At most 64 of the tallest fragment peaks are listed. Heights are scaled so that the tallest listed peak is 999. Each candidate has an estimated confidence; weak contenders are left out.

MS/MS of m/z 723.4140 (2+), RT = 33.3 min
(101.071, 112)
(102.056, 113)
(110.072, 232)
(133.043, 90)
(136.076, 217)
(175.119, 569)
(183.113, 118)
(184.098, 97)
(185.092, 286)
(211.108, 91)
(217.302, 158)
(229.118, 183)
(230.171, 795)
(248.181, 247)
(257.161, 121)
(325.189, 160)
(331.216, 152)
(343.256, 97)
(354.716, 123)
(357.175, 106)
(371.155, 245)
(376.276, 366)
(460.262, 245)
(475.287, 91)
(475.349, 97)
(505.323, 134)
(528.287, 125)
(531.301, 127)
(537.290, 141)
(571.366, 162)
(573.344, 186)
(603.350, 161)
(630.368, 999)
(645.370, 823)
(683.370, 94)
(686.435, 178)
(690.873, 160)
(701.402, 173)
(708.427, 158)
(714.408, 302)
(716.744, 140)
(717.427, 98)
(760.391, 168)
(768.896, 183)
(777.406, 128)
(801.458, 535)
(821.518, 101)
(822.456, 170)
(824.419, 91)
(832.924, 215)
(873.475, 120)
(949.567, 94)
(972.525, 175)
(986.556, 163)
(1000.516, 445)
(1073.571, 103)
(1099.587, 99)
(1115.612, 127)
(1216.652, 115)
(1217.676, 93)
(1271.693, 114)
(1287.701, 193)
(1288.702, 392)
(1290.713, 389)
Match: (tmt)-TELIDGNTVVR
Chance of being right: 99%
Alternatives: none in contention
PTMs: a TMT 6/10/11-plex tag on the N-terminus | Chemical formula: C59[13C]4H109N16[15N]O21 | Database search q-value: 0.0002 | Source protein: Epithelial splicing regulatory protein 1 (Esrp1, B2RYD2) | Position in protein: 218-228 | Observed mass: 1444.813 Da
Fragment ions:
  102.056 imm. E
  175.119 y1
  230.171 intact tag
  257.161 y2-NH3
  331.216 b1
  460.262 b2
  573.344 b3
  645.370 y6
  686.435 b4
  714.408 prec-H2O²⁺
  760.391 y7
  801.458 b5
  873.475 y8
  972.525 b7
  986.556 y9
  1073.571 b8
  1115.612 y10
  1271.693 b10

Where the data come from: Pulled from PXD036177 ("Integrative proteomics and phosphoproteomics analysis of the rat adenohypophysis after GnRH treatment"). The sample originates from Rattus norvegicus. The sample: material: adenohypophysis; multiplexed conditions: negative control and GnRH (gonadorelin) treated. Protein cleavage by trypsin. The spectra come from Q Exactive HF, and fragmentation was by HCD.